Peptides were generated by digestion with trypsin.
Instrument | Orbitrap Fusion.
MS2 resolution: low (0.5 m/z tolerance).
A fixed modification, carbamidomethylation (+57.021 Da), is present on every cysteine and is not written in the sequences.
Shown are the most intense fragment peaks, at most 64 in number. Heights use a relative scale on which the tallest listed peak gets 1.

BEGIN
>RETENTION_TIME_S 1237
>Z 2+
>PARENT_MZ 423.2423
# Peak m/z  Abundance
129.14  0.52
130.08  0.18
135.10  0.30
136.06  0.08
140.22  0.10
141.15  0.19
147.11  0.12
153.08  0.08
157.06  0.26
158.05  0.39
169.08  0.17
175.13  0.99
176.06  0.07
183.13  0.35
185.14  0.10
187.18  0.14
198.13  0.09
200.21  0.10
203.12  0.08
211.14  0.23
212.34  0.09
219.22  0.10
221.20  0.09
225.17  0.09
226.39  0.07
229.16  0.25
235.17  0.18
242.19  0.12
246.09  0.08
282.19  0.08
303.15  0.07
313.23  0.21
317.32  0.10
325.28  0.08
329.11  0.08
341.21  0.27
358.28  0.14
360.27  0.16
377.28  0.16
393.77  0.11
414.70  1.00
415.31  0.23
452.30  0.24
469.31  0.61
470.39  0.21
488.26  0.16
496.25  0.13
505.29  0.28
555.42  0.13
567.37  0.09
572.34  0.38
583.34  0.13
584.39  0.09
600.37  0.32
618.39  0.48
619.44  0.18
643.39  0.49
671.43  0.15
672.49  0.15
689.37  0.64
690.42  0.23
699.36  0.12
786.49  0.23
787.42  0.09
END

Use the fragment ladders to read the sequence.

The precursor ion (m/z 423.2423, charge 2+) has a neutral mass of 844.470 Da.

For the y series, read from the C-terminus and start from water plus a proton (19.018):
y1 175.13: +156.11 = R
y2 246.09: +70.96 = A
y3 377.28: +131.19 = M
y4 505.29: +128.01 = K/Q
y5 618.39: +113.10 = L/I
y6 689.37: +70.98 = A
MH+ - last y ion: 156.11 = R

b series | from N-terminus | start H+ (1.007):
b 341.21: +340.20 = a stretch of undetermined residues
b 469.31: +128.10 = K/Q
b 600.37: +131.06 = M
b 671.43: +71.06 = A
(MH+ - H2O) less the final b ion: 156.04 = R

The matching sequence is RAIQMAR, which has a calculated mass of 844.470 Da. The ladders do not distinguish L from I or K from Q.

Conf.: 99%
Marked peaks:
129.14  a1
175.13  y1
200.21  a2
211.14  b2-NH3
229.16  y2-NH3
246.09  y2
313.23  a3
341.21  b3
377.28  y3
414.70  p-H2O++
452.30  b4-NH3
469.31  b4
470.39  b4 isotope
488.26  y4-NH3
505.29  y4
583.34  b5-NH3
600.37  b5
618.39  y5
619.44  y5 isotope
671.43  b6
689.37  y6
690.42  y6 isotope